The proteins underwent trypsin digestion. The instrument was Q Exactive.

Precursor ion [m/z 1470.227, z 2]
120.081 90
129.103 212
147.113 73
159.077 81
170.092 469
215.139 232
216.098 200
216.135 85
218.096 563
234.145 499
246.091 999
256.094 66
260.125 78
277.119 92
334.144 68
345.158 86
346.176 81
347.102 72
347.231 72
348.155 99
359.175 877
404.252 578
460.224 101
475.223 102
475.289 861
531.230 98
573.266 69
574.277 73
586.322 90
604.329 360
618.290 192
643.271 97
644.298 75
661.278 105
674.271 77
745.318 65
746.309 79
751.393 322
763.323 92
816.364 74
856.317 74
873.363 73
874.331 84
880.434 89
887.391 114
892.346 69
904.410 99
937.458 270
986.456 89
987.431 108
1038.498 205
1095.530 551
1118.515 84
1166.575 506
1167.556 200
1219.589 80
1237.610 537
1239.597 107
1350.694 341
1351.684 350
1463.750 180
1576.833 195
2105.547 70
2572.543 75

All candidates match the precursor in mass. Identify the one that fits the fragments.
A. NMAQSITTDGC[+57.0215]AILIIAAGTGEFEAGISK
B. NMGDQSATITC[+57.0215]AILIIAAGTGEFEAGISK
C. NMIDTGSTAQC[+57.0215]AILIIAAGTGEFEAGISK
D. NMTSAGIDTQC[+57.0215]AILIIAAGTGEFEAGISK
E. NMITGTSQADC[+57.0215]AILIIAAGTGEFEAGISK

E
In terms of matched b and y ions, the counts are 17 for A, 17 for B, 18 for C, 17 for D and 21 for E.

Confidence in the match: 0.99
Peak assignments:
120.081: immonium F
129.103: y1-H2O
147.113: y1
159.077: internal TG
215.139: internal IT
216.098: internal SQ
216.135: y2-H2O
218.096: a2
234.145: y2
246.091: b2
260.125: internal TGT
277.119: internal EF
345.158: internal C[+57.0215]AI
347.102: internal ADC[+57.0215]
347.231: y3
348.155: internal FEA
359.175: b3
404.252: y4
460.224: b4
475.289: y5
586.322: y6-H2O
604.329: y6
618.290: b6
751.393: y7
816.364: b8-NH3
880.434: y8
887.391: b9-NH3
904.410: b9
937.458: y9
1038.498: y10
1095.530: y11
1166.575: y12
1219.589: y13-H2O
1237.610: y13
1350.694: y14
1463.750: y15
1576.833: y16